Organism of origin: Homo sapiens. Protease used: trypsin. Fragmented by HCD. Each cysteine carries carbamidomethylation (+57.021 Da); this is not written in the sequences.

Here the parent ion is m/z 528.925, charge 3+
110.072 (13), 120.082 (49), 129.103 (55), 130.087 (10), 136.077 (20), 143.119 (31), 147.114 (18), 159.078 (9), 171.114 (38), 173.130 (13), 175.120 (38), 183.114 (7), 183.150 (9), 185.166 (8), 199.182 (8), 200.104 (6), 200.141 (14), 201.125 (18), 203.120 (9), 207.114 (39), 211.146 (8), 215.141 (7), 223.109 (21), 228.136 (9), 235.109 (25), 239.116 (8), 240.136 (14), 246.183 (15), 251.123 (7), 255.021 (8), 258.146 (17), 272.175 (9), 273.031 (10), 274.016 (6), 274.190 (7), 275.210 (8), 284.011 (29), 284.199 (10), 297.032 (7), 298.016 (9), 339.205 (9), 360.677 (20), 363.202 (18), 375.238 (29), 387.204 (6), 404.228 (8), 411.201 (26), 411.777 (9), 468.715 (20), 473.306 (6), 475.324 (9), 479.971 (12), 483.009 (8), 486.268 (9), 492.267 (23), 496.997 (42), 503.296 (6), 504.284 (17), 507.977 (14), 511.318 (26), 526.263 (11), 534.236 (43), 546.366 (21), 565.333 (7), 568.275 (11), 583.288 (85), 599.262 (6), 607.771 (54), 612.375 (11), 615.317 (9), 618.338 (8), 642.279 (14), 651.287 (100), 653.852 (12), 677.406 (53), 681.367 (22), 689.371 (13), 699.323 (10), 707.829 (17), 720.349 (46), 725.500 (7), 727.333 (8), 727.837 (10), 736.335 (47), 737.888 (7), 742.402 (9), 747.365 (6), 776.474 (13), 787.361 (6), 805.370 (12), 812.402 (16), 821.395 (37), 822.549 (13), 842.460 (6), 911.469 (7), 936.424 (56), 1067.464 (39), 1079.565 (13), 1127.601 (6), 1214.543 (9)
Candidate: LGLSFMDTHGYSTR, probability 99%
Modifications: none; Elemental formula: C69H105N19O22S; Theoretical neutral mass: 1583.7402 Da; Share of listed intensity explained: 55%; Protein match: Receptor-type tyrosine-protein phosphatase U (PTPRU, Q92729); Position in protein: 822-835; Residues whose order the peaks leave open: S12-T13
What each peak is: 175.12 y1 +R | 363.20 y3 +ST | 526.26 y4 +Y | 583.29 y5 +G | 720.35 y6 +H | 360.68 y6^2 | 821.40 y7 +T | 411.20 y7^2 | 936.42 y8 +D | 468.72 y8^2 | 1067.46 y9 +M | 534.24 y9^2 | 1214.54 y10 +F | 607.77 y10^2 | 651.29 y11^2 +S | 707.83 y12^2 +L | 736.34 y13^2 +G | 171.11 b2 +LG | 284.20 b3 +L | 599.26 y10-17^2 | 642.28 y11-18^2 | 699.32 y12-17^2 | 727.33 y13-18^2 | 143.12 a2 | 173.13 internal LS-28 | 183.11 internal LS-18 | 201.13 internal LS | 207.11 internal SF-28 | 235.11 internal SF | 239.12 internal TH | 240.14 internal GLS-18 | 258.15 internal GLS | 110.07 imm. H | 120.08 imm. F | 136.08 imm. Y | 727.84 y13-18^2 13C